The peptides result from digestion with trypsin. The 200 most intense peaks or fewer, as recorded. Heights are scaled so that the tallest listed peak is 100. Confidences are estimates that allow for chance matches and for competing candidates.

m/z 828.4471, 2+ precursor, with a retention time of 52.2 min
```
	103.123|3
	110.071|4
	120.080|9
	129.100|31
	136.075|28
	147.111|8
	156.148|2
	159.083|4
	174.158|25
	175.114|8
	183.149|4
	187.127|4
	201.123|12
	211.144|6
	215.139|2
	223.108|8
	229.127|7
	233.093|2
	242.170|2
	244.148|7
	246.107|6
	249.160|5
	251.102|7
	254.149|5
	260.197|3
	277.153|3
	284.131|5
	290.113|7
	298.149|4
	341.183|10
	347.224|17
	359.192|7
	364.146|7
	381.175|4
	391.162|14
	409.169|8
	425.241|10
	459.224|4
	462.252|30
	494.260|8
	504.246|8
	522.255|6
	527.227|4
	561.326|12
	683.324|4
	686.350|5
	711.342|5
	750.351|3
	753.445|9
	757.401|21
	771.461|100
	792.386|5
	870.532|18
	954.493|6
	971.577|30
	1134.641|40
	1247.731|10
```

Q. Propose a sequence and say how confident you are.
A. YSGTLYTVPLVN[+0.9840]SLK (almost certain)

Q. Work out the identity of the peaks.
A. 147.111 y1+, 260.197 y2+, 347.224 y3+, 462.252 y4+, 561.326 y5+, 771.461 y7+, 870.532 y8+, 971.577 y9+, 1134.641 y10+, 1247.731 y11+, 251.102 b2+, 409.169 b4+, 522.255 b5+, 753.445 y7-H2O+, 233.093 b2-H2O+, 290.113 b3-H2O+, 391.162 b4-H2O+, 504.246 b5-H2O+, 223.108 a2+, 381.175 a4+, 494.260 a5+, 183.149 PL-CO internal, 201.123 TV internal, 211.144 PL internal, 215.139 TL internal, 246.107 SGT internal, 249.160 LY-CO internal, 277.153 LY internal, 359.192 SGTL internal, 425.241 PLVN[+0.9840] internal, 136.075 imm Y

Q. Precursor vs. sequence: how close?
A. Against the calculated m/z of 828.4482, the error is -1.3 ppm.